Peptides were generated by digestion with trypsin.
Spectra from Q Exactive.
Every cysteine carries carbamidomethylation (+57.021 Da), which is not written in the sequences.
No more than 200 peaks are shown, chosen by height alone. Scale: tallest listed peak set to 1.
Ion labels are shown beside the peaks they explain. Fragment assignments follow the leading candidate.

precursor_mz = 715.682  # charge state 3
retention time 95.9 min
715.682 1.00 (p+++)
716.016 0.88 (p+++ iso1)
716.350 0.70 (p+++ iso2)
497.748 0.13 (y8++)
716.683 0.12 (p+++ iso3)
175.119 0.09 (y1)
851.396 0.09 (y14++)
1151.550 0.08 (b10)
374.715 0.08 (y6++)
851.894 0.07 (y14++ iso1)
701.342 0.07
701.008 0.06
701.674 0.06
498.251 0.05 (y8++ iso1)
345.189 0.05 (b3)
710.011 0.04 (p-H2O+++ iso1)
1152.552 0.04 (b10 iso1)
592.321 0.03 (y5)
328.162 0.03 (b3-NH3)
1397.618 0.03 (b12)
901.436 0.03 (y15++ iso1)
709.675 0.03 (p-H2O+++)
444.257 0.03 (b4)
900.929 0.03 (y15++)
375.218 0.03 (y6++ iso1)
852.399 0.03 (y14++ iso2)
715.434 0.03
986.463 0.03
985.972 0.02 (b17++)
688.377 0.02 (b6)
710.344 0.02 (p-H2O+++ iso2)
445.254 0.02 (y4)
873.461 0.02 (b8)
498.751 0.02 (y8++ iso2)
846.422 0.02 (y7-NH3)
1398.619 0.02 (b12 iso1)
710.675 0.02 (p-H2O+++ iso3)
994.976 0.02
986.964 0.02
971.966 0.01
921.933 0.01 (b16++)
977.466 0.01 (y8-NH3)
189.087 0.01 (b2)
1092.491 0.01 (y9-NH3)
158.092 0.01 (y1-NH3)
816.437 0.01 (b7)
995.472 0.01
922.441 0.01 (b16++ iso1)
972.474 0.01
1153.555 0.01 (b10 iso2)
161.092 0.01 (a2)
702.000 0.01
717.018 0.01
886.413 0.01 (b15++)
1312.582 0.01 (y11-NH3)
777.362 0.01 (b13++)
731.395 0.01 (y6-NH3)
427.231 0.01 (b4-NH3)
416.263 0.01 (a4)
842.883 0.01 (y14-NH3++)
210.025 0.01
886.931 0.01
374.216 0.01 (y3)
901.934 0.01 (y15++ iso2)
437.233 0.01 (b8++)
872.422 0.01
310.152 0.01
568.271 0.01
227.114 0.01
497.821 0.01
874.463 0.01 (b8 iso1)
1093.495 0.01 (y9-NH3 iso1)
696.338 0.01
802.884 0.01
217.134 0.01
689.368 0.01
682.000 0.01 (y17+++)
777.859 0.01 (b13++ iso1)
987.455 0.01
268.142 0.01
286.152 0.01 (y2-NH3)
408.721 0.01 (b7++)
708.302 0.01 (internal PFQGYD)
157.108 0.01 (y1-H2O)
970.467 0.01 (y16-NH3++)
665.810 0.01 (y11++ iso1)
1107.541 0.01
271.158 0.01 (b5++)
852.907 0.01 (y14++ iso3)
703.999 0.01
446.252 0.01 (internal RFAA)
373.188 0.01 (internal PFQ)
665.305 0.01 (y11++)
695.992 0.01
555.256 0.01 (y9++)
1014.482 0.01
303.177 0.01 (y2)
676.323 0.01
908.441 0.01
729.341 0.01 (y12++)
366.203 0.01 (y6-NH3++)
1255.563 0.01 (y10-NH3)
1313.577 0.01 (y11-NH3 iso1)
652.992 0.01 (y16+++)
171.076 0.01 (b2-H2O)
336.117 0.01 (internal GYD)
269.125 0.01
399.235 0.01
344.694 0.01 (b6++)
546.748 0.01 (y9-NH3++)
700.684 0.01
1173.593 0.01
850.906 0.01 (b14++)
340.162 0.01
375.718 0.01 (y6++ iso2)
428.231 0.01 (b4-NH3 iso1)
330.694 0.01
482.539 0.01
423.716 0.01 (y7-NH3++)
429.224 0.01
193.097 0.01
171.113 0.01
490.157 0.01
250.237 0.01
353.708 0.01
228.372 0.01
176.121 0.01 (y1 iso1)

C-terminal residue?
Arginine, symbol R.

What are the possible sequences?
* TSRVPFQGYDMDRFAAQR - very high, 99%